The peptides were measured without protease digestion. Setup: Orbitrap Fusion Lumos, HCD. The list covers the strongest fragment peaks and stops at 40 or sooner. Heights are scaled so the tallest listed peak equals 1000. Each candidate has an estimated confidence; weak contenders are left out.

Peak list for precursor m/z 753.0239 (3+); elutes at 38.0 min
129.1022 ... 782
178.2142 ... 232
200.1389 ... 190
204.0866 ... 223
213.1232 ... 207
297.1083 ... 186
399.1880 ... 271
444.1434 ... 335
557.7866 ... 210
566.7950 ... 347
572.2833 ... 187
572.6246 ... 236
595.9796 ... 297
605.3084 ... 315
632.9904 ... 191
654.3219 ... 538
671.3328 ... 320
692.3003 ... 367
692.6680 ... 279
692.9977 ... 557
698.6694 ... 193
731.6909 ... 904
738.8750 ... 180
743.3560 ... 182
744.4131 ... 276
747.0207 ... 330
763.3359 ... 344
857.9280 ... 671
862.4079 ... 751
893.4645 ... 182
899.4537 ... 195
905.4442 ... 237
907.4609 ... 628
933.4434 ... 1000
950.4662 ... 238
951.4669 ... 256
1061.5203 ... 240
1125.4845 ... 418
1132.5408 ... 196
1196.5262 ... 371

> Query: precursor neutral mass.
Evaluating 3 × (m/z − 1.00728) gives 2256.050 Da.

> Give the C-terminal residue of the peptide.
Y = tyrosine.

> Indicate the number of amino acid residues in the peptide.
Residues: 20.

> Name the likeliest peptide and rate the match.
FSERGDAVAKASKETHVM[Oxidation]DY
Estimated probability: 0.99
Alternatives: -

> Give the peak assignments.
int. AK: 200.1389
y(2): 297.1083
y(3): 444.1434
b(11)-H2O++: 557.7866
b(11)++: 566.7950
b(6): 692.3003
parent-CH4SO+++: 731.6909
b(14)++: 738.8750
parent-H2O+++: 747.0207
b(7): 763.3359
b(16)++: 857.9280
b(8): 862.4079
a(9): 905.4442
b(17)++: 907.4609
b(9): 933.4434
y(9): 1125.4845
y(10): 1196.5262

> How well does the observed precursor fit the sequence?
Theoretical m/z = 753.0233, thus error = +0.8 ppm.